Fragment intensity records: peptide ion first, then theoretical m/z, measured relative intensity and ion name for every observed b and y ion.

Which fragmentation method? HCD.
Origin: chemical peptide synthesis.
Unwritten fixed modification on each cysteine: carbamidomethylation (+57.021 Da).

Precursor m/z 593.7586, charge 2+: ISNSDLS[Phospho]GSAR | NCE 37
  (175.1190 77) y1
  (201.1234 59) b2
  (246.1561 15) y2
  (315.1663 7) b3
  (333.1881 18) y3
  (390.2096 100) y4
  (517.2253 7) b5
  (557.2079 25) y5
  (785.3189 13) y7
  (986.3939 34) y9
  (1073.4259 14) y10

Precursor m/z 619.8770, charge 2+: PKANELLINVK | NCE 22
  (147.1128 16) y1
  (226.1550 76) b2
  (246.1812 12) y2
  (297.1921 10) b3
  (360.2242 25) y3
  (411.2350 5) b4
  (473.3082 18) y4
  (497.2900 13) b9^2
  (540.2776 16) b5
  (546.8242 19) b10^2
  (571.3506 48) y10^2
  (586.3923 16) y5
  (653.3617 12) b6
  (699.4763 18) y6
  (766.4457 15) b7
  (828.5189 10) y7
  (879.5298 25) b8
  (942.5618 29) y8
  (993.5728 12) b9
  (1013.5990 100) y9
  (1092.6411 20) b10
  (1141.6940 4) y10

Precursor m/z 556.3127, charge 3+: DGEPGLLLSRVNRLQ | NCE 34
  (147.0764 5) y1
  (173.0557 10) b2
  (302.0983 4) b3
  (436.7567 3) y7^2
  (493.2987 7) y8^2
  (549.8408 11) y9^2
  (606.3828 7) y10^2
  (629.3729 1) y5
  (634.8935 33) y11^2
  (683.4199 100) y12^2
  (747.9412 2) y13^2

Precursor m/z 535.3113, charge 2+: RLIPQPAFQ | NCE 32
  (147.0764 50) y1
  (240.6683 1) b4^2
  (270.1924 4) b2
  (294.1448 52) y2
  (304.6976 18) b5^2
  (353.2239 9) b6^2
  (365.1819 2) y3
  (383.2765 37) b3
  (388.7425 3) b7^2
  (462.2347 36) y4
  (480.3293 2) b4
  (590.2933 1) y5
  (608.3879 100) b5
  (687.3461 7) y6
  (705.4406 3) b6
  (776.4777 66) b7
  (923.5461 30) b8

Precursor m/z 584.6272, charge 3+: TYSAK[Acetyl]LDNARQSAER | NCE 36
  (175.1190 9) y1
  (265.1183 7) b2
  (409.2174 1) y7^2
  (466.2389 24) y8^2
  (523.7523 8) y9^2
  (580.2944 16) y10^2
  (590.2892 3) y5
  (665.3471 18) y11^2
  (700.8657 22) y12^2
  (744.3817 100) y13^2
  (825.9133 5) y14^2

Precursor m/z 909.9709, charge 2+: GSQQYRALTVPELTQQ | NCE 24
  (147.0764 4) y1
  (275.1350 8) y2
  (376.1827 9) y3
  (489.2667 4) y4
  (665.8411 1) b12^2
  (715.3621 85) y6
  (720.3423 2) b6
  (722.3832 2) b13^2
  (772.9070 2) b14^2
  (791.3795 1) b7
  (814.4305 6) y7
  (836.9363 2) b15^2
  (904.4636 7) b8
  (915.4782 2) y8
  (1005.5112 7) b9
  (1104.5796 100) b10
  (1330.6750 5) b12
  (1443.7590 9) b13
  (1544.8068 8) b14
  (1672.8654 1) b15

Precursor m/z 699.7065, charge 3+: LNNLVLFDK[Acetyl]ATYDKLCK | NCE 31
  (147.1128 13) y1
  (228.1343 67) b2
  (307.1435 28) y2
  (342.1772 59) b3
  (420.2275 10) y3
  (548.3225 18) y4
  (554.3297 4) b5
  (584.8052 16) y9^2
  (642.3187 23) y10^2
  (663.3494 11) y5
  (715.8528 63) y11^2
  (772.3949 100) y12^2
  (821.9291 84) y13^2
  (826.4128 17) y6
  (878.4711 18) y14^2
  (927.4604 41) y7
  (935.4926 27) y15^2
  (992.5140 12) y16^2
  (998.4976 42) y8
  (1168.6030 17) y9
  (1283.6300 27) y10
  (1430.6985 24) y11
  (1543.7825 19) y12

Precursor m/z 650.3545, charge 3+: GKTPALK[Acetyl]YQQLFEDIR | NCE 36
  (175.1190 32) y1
  (186.1237 32) b2
  (228.1343 3) b5^2
  (287.1714 14) b3
  (288.2030 63) y2
  (369.7291 10) b7^2
  (403.2299 19) y3
  (532.2725 28) y4
  (568.3453 5) b6
  (679.3409 100) y5
  (738.4509 14) b7
  (792.4250 59) y6
  (901.5142 4) b8
  (920.4836 34) y7
  (1029.5728 4) b9
  (1048.5422 11) y8
  (1211.6055 20) y9
  (1381.7111 3) y10

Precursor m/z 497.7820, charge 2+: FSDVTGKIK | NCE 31
  (147.1128 44) y1
  (235.1077 35) b2
  (260.1969 14) y2
  (350.1347 34) b3
  (380.7318 5) y7^2
  (424.2478 28) y8^2
  (445.3133 22) y4
  (546.3610 85) y5
  (645.4294 42) y6
  (760.4564 99) y7
  (847.4883 100) y8